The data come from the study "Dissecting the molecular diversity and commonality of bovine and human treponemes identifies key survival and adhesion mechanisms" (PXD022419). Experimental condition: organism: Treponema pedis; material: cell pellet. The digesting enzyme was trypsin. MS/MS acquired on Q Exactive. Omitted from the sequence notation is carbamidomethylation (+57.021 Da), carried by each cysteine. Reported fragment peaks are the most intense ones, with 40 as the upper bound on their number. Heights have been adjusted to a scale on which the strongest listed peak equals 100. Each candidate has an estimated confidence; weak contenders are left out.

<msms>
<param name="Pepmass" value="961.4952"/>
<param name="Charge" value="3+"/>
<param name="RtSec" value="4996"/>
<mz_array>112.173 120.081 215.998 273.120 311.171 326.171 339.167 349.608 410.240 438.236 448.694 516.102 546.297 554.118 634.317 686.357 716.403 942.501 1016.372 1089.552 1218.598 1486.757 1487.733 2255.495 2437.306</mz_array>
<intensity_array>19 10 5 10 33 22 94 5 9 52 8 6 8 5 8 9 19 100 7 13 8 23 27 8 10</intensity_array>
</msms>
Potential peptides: {"AN[-17.0265]GLVFTSGQLPLDPATGAFPEGIAAQTR": 0.35}
Neutral mass: 2881.464 Da
Ion assignments:
120.081	imm(F)
273.120	SGQ internal
311.171	a4
326.171	PLD internal
339.167	b4
410.240	a5
438.236	b5
546.297	y5
686.357	b7
716.403	y7
942.501	y9
1089.552	y10
1486.757	y15